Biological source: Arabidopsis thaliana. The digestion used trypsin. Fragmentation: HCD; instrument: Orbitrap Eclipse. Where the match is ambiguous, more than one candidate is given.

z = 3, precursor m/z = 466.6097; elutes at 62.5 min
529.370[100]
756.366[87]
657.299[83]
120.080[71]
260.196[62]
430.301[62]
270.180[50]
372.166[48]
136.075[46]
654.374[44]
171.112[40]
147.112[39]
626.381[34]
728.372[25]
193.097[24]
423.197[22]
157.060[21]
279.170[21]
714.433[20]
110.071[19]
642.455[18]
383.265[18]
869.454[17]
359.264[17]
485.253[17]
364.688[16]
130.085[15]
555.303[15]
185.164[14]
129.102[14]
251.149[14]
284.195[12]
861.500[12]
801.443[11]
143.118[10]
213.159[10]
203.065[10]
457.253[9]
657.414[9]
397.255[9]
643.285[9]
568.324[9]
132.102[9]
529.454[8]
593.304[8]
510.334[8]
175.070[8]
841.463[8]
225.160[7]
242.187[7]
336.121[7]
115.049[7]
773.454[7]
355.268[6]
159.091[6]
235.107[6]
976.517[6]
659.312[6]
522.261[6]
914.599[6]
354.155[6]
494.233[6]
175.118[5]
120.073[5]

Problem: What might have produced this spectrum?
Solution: YAHIGDVIVAVIK
Probability correct: 0.99

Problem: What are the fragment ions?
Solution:
ion	m/z
y1	147.11
y2	260.20
y3	359.26
y4	430.30
y5	529.37
y6	642.46
b2	235.11
b3	372.17
b4	485.25
b6	657.30
b7	756.37
b8	869.45
y1-H2O	129.10
y1-NH3	130.09
y2-H2O	242.19
b3-H2O	354.16
a4	457.25
a7	728.37
IG-CO internal	143.12
IG internal	171.11
VI-CO internal	185.16
VI internal	213.16
HI internal	251.15
VAV internal	270.18
IVA internal	284.20
VIVA internal	383.27
HIGD internal	423.20
imm(H)	110.07
imm(Y)	136.08